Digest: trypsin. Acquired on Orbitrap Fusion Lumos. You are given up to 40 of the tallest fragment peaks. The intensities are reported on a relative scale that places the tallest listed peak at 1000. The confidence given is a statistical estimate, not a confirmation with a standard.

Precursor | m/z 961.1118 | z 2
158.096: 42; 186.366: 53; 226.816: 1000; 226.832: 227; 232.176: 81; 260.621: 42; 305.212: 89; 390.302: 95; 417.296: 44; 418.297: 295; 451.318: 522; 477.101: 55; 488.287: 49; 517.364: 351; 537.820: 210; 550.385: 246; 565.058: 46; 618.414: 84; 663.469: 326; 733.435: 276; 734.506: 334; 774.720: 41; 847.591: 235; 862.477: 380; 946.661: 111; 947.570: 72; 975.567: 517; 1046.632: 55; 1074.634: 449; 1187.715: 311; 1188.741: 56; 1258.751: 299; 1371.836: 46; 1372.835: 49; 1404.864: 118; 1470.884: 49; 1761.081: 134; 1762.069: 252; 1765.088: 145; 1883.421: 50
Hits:
1) [TMTpro]-LVTDELVIALVK[TMTpro] (prob. 99%)
Modified residues: a TMTpro tag on the N-terminus and a TMTpro tag on K12
Chemical formula: C77[13C]14H159N15[15N]4O24
Share of listed intensity explained: 67%
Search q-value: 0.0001
Peak annotations:
ion	m/z
y1	451.318
y2	550.385
y3	663.469
y4	734.506
y5	847.591
y6	946.661
y10	1404.864
b1	418.297
b2	517.364
b3	618.414
b4	733.435
b5	862.477
b6	975.567
b7	1074.634
b8	1187.715
b9	1258.751
b10	1371.836
a1	390.302
a6	947.570
a7	1046.632
intact tag	305.212
b10 M+1	1372.835